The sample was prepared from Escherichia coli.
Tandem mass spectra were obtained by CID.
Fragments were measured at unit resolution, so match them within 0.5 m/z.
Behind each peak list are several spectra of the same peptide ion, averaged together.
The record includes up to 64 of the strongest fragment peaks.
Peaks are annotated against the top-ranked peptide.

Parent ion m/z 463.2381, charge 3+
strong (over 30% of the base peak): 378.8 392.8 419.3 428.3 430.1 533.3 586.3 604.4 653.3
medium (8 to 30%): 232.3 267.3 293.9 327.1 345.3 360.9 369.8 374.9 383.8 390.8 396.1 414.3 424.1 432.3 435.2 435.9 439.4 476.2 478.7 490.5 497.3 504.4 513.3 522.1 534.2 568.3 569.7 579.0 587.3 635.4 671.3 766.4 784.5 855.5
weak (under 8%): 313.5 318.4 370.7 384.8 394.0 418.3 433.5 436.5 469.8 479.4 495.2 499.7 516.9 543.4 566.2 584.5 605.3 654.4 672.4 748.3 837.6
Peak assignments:
232.3 y2
345.3 y3
432.3 y4
533.3 y5
267.3 y5(2+)
604.4 y6
476.2 y9(2+)
671.3 b6
784.5 b7
392.8 b7(2+)
855.5 b8
428.3 b8(2+)
478.7 b9(2+)
579.0 b11(2+)
566.2 b5-18
766.4 b7-18
383.8 b7-18(2+)
469.8 b9-18(2+)
513.3 b10-18(2+)
419.3 b4-18 or b8-18(2+)
534.2 y5 13C
605.3 y6 13C
672.4 b6 13C
Best match: EAHVM(ox)SLATSIGR [99%]
Molecular formula: C57H98N18O20S
Monoisotopic mass: 1386.6925 Da
Matched intensity: 44%
Protein: Glutamate synthase [NADPH] large chain (gltB, P09831)
Position in protein: 523-535
Species: Escherichia coli
Order taken from the database: E1-V4, M5-S6, G12-R13